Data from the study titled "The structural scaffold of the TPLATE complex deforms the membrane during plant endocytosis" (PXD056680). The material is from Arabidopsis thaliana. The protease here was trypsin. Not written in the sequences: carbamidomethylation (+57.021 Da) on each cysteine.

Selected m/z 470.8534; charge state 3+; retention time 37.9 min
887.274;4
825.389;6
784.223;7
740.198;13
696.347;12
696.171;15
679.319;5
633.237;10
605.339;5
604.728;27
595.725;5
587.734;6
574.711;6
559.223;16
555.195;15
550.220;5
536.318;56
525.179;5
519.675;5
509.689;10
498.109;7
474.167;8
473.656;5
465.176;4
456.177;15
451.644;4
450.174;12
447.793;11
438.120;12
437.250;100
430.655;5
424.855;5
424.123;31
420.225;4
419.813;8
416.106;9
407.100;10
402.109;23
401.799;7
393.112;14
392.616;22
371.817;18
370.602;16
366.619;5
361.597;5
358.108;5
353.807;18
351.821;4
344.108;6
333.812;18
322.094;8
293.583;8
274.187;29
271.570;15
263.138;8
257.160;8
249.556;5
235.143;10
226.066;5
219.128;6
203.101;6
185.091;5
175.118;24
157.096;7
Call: TTVACECVYVR with an iron(III) ion in place of three protons (+52.911 Da); the site is not settled [0.90]
Precursor neutral mass: 1409.538 Da
Identified fragments: {"175.118": "y1", "274.187": "y2", "437.250": "y3", "219.128": "y3++", "536.318": "y4", "696.347": "y5", "519.675": "y7++", "555.195": "y8++", "604.728": "y9++", "203.101": "b2", "257.160": "y2-NH3", "420.225": "y3-NH3", "679.319": "y5-NH3", "430.655": "y6-H2O++", "185.091": "b2-H2O", "465.176": "precursor-NH3+++", "235.143": "internal VY-CO", "263.138": "internal VY"}